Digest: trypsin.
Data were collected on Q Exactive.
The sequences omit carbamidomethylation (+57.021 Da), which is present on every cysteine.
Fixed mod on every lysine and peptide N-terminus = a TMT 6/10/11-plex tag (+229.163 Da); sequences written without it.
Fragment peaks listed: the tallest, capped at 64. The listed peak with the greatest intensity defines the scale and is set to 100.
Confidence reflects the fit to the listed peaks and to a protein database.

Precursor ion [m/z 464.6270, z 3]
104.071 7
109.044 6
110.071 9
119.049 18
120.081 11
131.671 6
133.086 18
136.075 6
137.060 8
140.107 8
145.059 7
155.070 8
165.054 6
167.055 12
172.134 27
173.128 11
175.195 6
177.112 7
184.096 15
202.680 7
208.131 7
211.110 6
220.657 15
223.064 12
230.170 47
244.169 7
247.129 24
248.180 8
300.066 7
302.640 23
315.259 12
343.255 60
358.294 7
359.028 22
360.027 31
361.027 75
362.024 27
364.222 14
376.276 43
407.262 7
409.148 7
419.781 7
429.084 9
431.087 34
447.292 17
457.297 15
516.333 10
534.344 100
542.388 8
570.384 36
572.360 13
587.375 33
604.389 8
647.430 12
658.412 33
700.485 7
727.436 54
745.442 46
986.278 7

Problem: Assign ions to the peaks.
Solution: 120.08 immonium F, 230.17 tag ion, 315.26 a1+, 343.26 b1+, 376.28 y1+, 516.33 y3-H2O+, 534.34 y3+, 587.38 b3+, 647.43 y4+, 658.41 b4+, 727.44 b5-H2O+, 745.44 b5+

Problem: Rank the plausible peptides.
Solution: IPFASIASK (confident, 99%)

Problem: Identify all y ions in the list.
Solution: y1, y3 and y4.

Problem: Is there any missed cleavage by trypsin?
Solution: No site was missed.

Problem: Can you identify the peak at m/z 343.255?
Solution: What appears at m/z 343.255 is b1+, namely the first residue (I), charge 1+.